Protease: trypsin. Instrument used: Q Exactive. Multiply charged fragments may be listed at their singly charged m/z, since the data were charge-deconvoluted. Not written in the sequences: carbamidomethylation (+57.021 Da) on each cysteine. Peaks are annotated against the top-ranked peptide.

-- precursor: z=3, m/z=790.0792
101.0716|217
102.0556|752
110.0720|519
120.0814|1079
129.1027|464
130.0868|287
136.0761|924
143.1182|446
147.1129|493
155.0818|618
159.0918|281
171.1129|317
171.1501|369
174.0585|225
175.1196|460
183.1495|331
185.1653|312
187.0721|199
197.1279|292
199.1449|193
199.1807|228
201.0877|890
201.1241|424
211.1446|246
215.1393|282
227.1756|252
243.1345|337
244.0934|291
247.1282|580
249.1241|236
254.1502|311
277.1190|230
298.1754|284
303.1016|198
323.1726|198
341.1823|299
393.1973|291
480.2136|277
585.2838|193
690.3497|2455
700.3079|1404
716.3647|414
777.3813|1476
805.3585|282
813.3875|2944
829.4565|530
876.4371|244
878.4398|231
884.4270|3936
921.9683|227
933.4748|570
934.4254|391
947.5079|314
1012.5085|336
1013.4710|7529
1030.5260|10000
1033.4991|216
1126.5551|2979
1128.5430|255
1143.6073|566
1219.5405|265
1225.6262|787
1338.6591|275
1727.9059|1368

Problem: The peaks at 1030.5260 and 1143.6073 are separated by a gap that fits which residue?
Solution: Gap 113.0813: leucine or isoleucine (L/I), residue mass 113.0841.

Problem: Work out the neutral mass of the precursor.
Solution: 2367.216 Da, calculated as (m/z − 1.00728) × 3.

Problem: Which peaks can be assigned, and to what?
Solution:
- 147.1129: y(1)
- 480.2136: y(4)
- 690.3497: y(6)
- 777.3813: y(7)
- 933.4748: y(9)
- 1030.5260: y(10)
- 1143.6073: y(11)
- 585.2838: b(5)
- 700.3079: b(6)
- 813.3875: b(7)
- 884.4270: b(8)
- 1013.4710: b(9)
- 1126.5551: b(10)
- 1225.6262: b(11)
- 129.1027: y(1)-H2O
- 130.0868: y(1)-NH3
- 1012.5085: y(10)-H2O
- 947.5079: y(18)-H2O²⁺
- 155.0818: int. PG
- 183.1495: int. IP-CO
- 201.0877: int. AE
- 201.1241: int. LS
- 211.1446: int. IP
- 215.1393: int. EL-CO
- 243.1345: int. EL
- 244.0934: int. QD
- 249.1241: int. FT
- 254.1502: int. PGV
- 298.1754: int. SPL
- 341.1823: int. PGVS
- 101.0716: immonium Q
- 102.0556: immonium E
- 110.0720: immonium H
- 120.0814: immonium F

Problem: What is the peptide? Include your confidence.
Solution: HFTAQDIAELVIPGVSPLSMDK
How sure: 99%
Not ruled out: nothing close